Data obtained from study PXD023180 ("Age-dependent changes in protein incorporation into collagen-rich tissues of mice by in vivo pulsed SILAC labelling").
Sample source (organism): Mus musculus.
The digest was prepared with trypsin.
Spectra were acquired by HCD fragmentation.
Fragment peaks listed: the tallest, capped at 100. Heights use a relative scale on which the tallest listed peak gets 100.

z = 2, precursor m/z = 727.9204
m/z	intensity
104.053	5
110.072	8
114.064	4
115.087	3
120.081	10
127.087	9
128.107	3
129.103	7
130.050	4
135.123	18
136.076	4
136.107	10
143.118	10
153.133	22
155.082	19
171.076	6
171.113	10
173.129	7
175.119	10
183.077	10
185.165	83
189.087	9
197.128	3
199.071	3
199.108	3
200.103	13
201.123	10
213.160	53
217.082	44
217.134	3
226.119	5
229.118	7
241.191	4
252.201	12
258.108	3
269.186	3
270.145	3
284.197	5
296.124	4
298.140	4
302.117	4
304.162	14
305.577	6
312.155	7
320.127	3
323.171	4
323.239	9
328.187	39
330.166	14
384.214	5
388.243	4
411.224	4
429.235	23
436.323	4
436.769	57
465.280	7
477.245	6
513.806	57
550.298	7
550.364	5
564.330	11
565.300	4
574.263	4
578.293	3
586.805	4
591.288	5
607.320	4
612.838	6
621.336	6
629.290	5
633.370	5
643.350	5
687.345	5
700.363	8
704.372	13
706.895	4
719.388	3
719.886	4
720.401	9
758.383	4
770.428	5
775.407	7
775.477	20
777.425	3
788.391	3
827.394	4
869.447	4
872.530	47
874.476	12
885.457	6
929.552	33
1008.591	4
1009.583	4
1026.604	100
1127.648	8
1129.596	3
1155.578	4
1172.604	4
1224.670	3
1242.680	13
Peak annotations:
  127.09 int PG-CO
  135.12 y1-H2O
  136.11 y1-NH3
  143.12 int AV-CO
  153.13 y1
  155.08 int PG
  171.11 int AV
  185.17 a2
  189.09 int DT-CO
  199.07 int DT-H2O
  199.11 int TP
  201.12 int LD-CO
  213.16 b2
  217.08 int DT
  226.12 int PQ
  229.12 int LD
  252.20 y2
  284.20 int LAV
  312.16 int LDT-H2O
  323.17 int PPQ
  323.24 y3
  328.19 b3
  330.17 int LDT
  388.24 y7^2+
  411.22 b4-H2O
  429.24 b4
  436.32 y4
  436.77 y8^2+
  465.28 y9^2+
  477.25 int PGPPQ
  513.81 y10^2+
  550.30 int PPQNL
  550.36 y5
  564.33 y11^2+
  565.30 b6-H2O
  591.29 int PGPPQN
  612.84 y12-H2O^2+
  621.34 int PPQNLA
  775.48 y7
  872.53 y8
  929.55 y9
  1009.58 y10-NH3
  1026.60 y10
  1127.65 y11
  1224.67 y12-H2O
  1242.68 y12
Candidate peptides: {"VLDTPGPPQNLAVK(+6)": 0.99}
PTMs: a heavy SILAC label on K14 | Calculated monoisotopic mass: 1453.8236 Da | Mass error: +1.8 ppm | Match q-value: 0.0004 | Protein: Titin (Ttn, A2ASS6) | Location: 25901-25914 | Organism: Mus musculus | Precursor neutral mass: 1453.826 Da